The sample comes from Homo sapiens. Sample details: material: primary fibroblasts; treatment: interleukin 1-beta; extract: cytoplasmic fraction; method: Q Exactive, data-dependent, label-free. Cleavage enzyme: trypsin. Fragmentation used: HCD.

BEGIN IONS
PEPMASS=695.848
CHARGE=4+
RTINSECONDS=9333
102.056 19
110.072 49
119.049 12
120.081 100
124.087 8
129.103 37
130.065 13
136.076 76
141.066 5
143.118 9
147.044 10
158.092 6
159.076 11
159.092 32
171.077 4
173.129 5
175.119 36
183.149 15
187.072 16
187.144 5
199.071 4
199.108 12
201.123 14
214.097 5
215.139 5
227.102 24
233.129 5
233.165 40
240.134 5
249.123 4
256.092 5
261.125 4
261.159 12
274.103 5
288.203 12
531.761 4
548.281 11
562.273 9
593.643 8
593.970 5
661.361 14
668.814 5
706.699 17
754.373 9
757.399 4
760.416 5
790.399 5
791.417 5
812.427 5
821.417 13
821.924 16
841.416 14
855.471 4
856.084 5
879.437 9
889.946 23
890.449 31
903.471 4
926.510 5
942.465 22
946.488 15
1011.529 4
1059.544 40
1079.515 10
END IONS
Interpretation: IFGESEPEIHEQHWFWIGLNRR, highly likely
Mods: none
Monoisotopic mass: 2779.3619 Da
Matched intensity: 56%
Organism: Homo sapiens
Residues the ladder does not order: I1-F2, G3-E6, P7-E8, E11-R21
Fragment ions: 102.056 immonium E | 110.072 immonium H | 120.081 immonium F | 158.092 y1-NH3 | 159.076 internal GE-CO | 159.092 immonium W | 175.119 y1 | 187.072 internal GE | 199.108 internal EP-CO | 227.102 internal EP | 233.165 a2 | 256.092 internal GES-H2O | 261.159 b2 | 274.103 internal GES | 593.643 y13³⁺ | 706.699 y16³⁺ | 812.427 y12-H2O²⁺ | 821.417 y12²⁺ | 821.924 y12²⁺ iso1 | 889.946 y13²⁺ | 890.449 y13²⁺ iso1 | 946.488 y14²⁺ | 1059.544 y16²⁺